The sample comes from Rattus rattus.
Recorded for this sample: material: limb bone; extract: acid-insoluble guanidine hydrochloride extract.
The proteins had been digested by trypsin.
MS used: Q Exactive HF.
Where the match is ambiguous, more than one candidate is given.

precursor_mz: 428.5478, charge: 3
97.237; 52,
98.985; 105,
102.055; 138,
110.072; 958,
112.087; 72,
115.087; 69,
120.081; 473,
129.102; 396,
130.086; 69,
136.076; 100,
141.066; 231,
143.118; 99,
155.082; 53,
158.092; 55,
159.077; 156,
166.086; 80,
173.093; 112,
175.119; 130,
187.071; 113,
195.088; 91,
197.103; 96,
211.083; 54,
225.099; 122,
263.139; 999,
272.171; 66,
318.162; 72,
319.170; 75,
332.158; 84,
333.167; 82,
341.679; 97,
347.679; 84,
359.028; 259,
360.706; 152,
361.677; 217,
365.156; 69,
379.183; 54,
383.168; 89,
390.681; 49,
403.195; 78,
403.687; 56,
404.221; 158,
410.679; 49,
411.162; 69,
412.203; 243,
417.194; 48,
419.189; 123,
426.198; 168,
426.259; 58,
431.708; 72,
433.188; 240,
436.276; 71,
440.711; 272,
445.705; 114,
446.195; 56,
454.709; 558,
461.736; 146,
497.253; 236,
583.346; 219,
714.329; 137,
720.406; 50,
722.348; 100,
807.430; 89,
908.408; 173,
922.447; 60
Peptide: ADSHFRHGIPF
Probability correct: 0.99
Mods: none
Formula: C59H82N18O15
Error: +0.7 ppm
Bonds covered: 7 of 10
Measured neutral mass: 1282.622 Da
What each peak is: {"166.086": "y1", "263.139": "y2", "187.071": "b2", "411.162": "b4", "714.329": "b6", "426.198": "b7++", "908.408": "b8", "454.709": "b8++", "497.253": "y8-NH3++", "417.194": "b7-H2O++", "445.705": "b8-H2O++", "446.195": "b8-NH3++", "159.077": "a2", "383.168": "a4", "195.088": "HG internal", "197.103": "SH-CO internal", "225.099": "SH internal", "110.072": "immonium H", "112.087": "immonium R-NH3", "120.081": "immonium F"}